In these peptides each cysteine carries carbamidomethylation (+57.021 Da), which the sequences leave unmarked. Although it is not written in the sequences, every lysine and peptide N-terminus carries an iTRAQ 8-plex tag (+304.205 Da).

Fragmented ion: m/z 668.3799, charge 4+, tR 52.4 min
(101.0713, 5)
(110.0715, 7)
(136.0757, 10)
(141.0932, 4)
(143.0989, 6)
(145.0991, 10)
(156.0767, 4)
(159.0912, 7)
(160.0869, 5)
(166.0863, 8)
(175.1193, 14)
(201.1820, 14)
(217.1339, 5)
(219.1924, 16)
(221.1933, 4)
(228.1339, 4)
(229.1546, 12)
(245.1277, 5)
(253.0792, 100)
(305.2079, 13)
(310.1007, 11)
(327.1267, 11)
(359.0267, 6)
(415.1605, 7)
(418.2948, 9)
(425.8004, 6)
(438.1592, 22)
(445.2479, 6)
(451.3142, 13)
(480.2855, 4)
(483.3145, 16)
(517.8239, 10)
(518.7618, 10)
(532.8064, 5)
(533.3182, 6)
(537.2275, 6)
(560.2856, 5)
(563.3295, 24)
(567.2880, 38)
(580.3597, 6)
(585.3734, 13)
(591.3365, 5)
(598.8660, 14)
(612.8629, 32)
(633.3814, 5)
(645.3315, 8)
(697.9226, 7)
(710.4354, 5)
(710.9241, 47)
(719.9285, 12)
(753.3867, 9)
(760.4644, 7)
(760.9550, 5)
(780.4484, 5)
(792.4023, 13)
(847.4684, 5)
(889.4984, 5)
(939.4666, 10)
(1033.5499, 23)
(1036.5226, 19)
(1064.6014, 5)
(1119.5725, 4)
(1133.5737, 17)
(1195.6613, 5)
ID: IKDCVITVPPFFNQVER
P(correct): 0.99
Mods: only the fixed ones | Calculated mass: 2669.4825 Da | Matched intensity: 39% | Bonds covered: 12 of 16 | Observed mass: 2669.490 Da | Order taken from the database: I6-T7, N13-E16
Labelled peaks: 175.1193 -> y1 | 645.3315 -> y5 | 792.4023 -> y6 | 939.4666 -> y7 | 1036.5226 -> y8 | 518.7618 -> y8(2+) | 1133.5737 -> y9 | 567.2880 -> y9(2+) | 418.2948 -> b1 | 425.8004 -> b2(2+) | 483.3145 -> b3(2+) | 563.3295 -> b4(2+) | 612.8629 -> b5(2+) | 719.9285 -> b7(2+) | 710.9241 -> b7-H2O(2+) | 760.4644 -> b8-H2O(2+) | 760.9550 -> b8-NH3(2+) | 101.0713 -> immonium Q

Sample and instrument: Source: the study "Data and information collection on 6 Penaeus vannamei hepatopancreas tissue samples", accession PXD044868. The sample was prepared from Penaeus vannamei. Sample details: material: hepatopancreas; treatment: white spot syndrome virus infection; time: 12 h post infection. Protease: trypsin. Source instrument: Q Exactive HF.